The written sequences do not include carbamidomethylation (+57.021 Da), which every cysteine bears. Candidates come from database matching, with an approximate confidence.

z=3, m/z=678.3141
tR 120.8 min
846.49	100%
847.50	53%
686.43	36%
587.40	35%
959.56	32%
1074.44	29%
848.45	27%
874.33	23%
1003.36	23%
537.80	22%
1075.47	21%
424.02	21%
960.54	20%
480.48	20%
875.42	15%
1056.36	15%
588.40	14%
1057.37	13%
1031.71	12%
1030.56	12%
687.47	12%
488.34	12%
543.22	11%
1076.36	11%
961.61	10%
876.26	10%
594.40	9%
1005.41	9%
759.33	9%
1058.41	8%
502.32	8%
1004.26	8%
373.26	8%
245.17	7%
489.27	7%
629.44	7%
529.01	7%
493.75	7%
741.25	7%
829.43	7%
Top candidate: TM(ox)M(ox)FSEDEALCVVDLLK, secure
Mods: oxidation on M2 and oxidation on M3 | Formula: C86H141N19O31S3 | Calculated mass: 2031.9203 Da | Precursor mass error: +0.1 ppm | Explained intensity: 81% | Backbone bonds with an ion: 10 of 16 | Protein: Kinectin (KTN1, Q86UP2) | Location: 293-309 | Species: Homo sapiens | Neutral mass: 2031.920 Da
Peak annotations: 373.26 = y3, 424.02 = y7++, 480.48 = y8++, 488.34 = y4, 502.32 = b8++, 537.80 = b9++, 543.22 = b4, 587.40 = y5, 588.40 = y5 iso1, 594.40 = b10++, 686.43 = y6, 687.47 = y6 iso1, 741.25 = b6-H2O, 759.33 = b6, 829.43 = y7-NH3, 846.49 = y7, 847.50 = y7 iso1, 874.33 = b7, 875.42 = b7 iso1, 959.56 = y8, 960.54 = y8 iso1, 1003.36 = b8, 1004.26 = b8 iso1, 1030.56 = y9, 1056.36 = b9-H2O, 1074.44 = b9, 1075.47 = b9 iso1

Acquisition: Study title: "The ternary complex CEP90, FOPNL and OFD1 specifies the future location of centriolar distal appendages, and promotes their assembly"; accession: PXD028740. Organism: Homo sapiens. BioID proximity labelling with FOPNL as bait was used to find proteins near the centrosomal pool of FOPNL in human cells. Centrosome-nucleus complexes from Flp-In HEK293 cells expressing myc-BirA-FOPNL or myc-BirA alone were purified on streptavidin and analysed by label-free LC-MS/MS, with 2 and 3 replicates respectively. The sample: strain: HEK293 Flp-In T-REx; material: centrosome-nucleus complexes; extract: streptavidin pull-down (BioID). Proteolytic enzyme: trypsin. Precursors were fragmented using CID; instrument: Orbitrap Fusion. Fragment tolerance: 0.5 m/z.